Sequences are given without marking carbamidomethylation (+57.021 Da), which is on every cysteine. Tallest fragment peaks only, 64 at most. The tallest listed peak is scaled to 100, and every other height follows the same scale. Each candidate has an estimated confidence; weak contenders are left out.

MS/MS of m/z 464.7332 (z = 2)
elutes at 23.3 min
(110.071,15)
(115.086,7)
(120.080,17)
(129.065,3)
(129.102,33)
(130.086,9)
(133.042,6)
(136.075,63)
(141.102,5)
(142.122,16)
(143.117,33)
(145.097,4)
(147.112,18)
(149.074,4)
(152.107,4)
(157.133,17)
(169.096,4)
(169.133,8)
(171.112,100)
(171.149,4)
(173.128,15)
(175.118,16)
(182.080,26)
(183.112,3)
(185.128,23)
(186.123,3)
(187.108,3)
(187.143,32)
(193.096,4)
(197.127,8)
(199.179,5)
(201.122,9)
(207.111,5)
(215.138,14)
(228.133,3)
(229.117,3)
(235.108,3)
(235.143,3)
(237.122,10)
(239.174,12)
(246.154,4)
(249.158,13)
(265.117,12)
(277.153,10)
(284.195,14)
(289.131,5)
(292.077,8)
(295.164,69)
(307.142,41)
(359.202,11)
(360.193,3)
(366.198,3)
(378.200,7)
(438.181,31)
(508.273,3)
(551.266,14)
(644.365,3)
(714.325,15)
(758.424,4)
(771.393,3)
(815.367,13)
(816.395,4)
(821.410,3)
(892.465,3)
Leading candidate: ITYIMCK (confidence 99%)
Modified residues: only the fixed ones
Precursor error: -4.2 ppm
Matched intensity: 36%
Order not shown by the fragments: none
Ions assigned:
147.112: y1
307.142: y2
438.181: y3
551.266: y4
714.325: y5
815.367: y6
215.138: b2
378.200: b3
129.102: y1-H2O
130.086: y1-NH3
289.131: y2-H2O
197.127: b2-H2O
360.193: b3-H2O
187.143: a2
133.042: imm C(cam)
136.075: imm Y

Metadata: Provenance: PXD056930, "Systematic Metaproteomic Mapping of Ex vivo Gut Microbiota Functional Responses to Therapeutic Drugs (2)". Recorded for this sample: organism: human gut metagenome; material: feces (ex vivo cultured gut microbiota). The protein sample was treated with trypsin for digestion. Run on Orbitrap Exploris 480, fragmented with HCD.